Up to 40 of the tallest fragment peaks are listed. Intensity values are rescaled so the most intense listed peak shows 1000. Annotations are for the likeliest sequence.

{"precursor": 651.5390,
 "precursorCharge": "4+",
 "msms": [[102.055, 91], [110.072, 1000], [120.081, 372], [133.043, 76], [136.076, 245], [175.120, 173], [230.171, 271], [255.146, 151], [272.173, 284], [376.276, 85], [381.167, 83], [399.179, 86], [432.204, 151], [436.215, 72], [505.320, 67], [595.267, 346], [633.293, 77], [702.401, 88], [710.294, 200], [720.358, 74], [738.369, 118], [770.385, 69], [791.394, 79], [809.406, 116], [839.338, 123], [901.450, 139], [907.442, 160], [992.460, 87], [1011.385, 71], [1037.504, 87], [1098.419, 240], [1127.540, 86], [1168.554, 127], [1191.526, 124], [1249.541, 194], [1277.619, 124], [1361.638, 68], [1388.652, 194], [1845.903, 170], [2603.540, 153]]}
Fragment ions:
| m/z | ion |
|---|---|
| 102.055 | immonium E |
| 110.072 | immonium H |
| 120.081 | immonium F |
| 133.043 | immonium C(cam) |
| 136.076 | immonium Y |
| 175.120 | y1 |
| 230.171 | cleaved tag |
| 255.146 | y2-NH3 |
| 272.173 | y2 |
| 381.167 | b3-H2O |
| 399.179 | b3 |
| 432.204 | y3 |
| 595.267 | y4 |
| 710.294 | y5 |
| 770.385 | int(HC(cam)K(tmt)D) |
| 839.338 | y6 |
| 1011.385 | y8 |
| 1098.419 | y9 |
| 1168.554 | b7 |
| 1388.652 | b9-H2O |
Interpretation: FNHHC(cam)K(tmt)DHTVSGDEDYC(cam)PR - 0.99
Elemental formula: C106[13C]4H160N33[15N]O36S2; Calculated monoisotopic mass: 2602.1280 Da; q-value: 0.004; From protein: Tyrosine-protein kinase BAZ1B (BAZ1B, Q9UIG0); Residues: 937-955; Organism: Homo sapiens

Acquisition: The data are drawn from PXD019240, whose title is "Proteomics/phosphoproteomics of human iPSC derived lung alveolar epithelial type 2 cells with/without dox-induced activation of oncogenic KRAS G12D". The specimen is from Homo sapiens. Sample details: strain: iPSC line with NKX2-1 GFP and SFTPC tdTomato reporters; material: iPSC-derived alveolar epithelial type 2 cells; genotype: doxycycline-inducible KRAS G12D in AAVS1; extract: whole proteome; tmt mix: doxycycline vs vehicle. The protease here was trypsin. Data acquired on Q Exactive HF-X. Processing: isotope clusters collapsed and converted to charge 1; other peaks left as measured.